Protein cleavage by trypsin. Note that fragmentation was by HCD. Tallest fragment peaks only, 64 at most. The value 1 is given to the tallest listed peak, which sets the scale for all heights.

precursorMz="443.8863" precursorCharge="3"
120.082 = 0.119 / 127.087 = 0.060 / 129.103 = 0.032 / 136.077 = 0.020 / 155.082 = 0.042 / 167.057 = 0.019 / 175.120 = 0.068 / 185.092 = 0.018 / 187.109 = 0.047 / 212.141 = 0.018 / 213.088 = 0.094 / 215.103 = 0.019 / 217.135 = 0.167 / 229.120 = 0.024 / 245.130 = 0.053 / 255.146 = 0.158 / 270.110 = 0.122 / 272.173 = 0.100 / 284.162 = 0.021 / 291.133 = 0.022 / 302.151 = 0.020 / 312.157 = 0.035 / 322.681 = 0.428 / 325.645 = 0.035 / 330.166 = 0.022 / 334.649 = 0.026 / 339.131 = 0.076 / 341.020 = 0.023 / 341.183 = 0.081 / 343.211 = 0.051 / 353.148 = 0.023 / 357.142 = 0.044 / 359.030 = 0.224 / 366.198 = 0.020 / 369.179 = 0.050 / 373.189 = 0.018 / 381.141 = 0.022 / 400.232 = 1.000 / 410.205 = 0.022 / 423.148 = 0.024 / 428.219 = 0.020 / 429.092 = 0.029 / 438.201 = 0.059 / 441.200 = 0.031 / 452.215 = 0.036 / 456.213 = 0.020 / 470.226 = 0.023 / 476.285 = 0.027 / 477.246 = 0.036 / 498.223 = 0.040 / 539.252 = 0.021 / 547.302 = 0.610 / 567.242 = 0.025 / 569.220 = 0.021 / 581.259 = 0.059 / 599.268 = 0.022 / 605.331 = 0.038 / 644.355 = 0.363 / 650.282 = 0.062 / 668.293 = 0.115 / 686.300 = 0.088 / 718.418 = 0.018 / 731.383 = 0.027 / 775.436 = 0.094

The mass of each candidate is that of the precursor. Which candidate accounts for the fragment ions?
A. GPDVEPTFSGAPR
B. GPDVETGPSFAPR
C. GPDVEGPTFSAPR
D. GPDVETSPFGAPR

Candidate D, GPDVETSPFGAPR.

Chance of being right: 0.99
Annotation: Imm-F = 120.082, a2 = 127.087, b2 = 155.082, y1 = 175.120, int. SP = 185.092, int. DV-CO = 187.109, int. PD = 213.088, int. DV = 215.103, int. PF-CO = 217.135, int. VE = 229.120, int. PF = 245.130, y2-NH3 = 255.146, b3 = 270.110, y2 = 272.173, int. PFG = 302.151, int. PDV = 312.157, y6++ = 322.681, int. VET = 330.166, a4 = 341.183, y3 = 343.211, y7++ = 366.198, b4 = 369.179, int. PFGA = 373.189, y4 = 400.232, int. PDVE = 441.200, a5 = 470.226, b5 = 498.223, y5 = 547.302, b6-H2O = 581.259, b6 = 599.268, y6 = 644.355, b7-H2O = 668.293, b7 = 686.300, y7 = 731.383